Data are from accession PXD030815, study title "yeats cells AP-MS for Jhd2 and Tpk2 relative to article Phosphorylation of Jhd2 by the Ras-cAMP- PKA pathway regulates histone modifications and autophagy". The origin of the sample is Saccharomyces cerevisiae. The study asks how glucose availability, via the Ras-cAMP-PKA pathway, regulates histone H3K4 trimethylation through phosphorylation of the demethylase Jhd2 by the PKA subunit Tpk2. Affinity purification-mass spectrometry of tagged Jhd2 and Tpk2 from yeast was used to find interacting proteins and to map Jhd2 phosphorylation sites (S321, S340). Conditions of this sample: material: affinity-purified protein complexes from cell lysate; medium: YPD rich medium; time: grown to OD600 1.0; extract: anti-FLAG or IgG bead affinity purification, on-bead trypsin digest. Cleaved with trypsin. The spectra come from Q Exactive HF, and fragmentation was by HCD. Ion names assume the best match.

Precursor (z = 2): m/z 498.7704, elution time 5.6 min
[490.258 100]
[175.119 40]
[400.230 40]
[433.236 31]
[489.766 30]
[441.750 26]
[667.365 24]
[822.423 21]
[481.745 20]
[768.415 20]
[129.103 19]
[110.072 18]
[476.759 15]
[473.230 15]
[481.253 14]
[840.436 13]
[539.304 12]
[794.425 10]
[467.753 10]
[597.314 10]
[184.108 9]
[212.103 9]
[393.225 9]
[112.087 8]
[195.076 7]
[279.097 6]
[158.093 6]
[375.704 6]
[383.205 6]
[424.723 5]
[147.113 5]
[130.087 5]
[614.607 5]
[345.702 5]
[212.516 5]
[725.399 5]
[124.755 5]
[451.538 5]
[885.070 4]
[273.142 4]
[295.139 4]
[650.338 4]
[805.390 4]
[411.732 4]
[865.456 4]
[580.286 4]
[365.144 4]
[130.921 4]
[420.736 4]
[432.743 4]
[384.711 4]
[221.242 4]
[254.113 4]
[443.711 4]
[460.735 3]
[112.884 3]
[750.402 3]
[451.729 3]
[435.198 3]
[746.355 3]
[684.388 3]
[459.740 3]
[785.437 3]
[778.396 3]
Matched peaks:
175.12: y1 +R
400.23: y3 +PQ
684.39: y5 +QR
785.44: y6 +T
393.23: y6++
441.75: y7++ +P
212.10: b2 +NP
597.31: b5 +TQR
822.42: b7 +PQ
158.09: y1-NH3
383.21: y3-NH3
539.30: y4-NH3
667.37: y5-NH3
768.42: y6-NH3
384.71: y6-NH3++
865.46: y7-NH3
432.74: y7-H2O++
433.24: y7-NH3++
195.08: b2-NH3
295.14: b3-H2O
580.29: b5-NH3
805.39: b7-NH3
184.11: a2
794.43: a7
489.77: parent-H2O++
490.26: parent-NH3++
112.09: immonium R-NH3
Interpretation: NPTQRPQR
Match probability: 0.99
Not ruled out: none
Modified residues: none
Molecular formula: C40H69N17O13
Calculated mass: 995.5261 Da
Error: +0.2 ppm
Backbone bonds with an ion: 5 of 7
Taxon: Saccharomyces cerevisiae
Precursor neutral mass: 995.526 Da
Order not shown by the fragments: Q4-R5, P6-Q7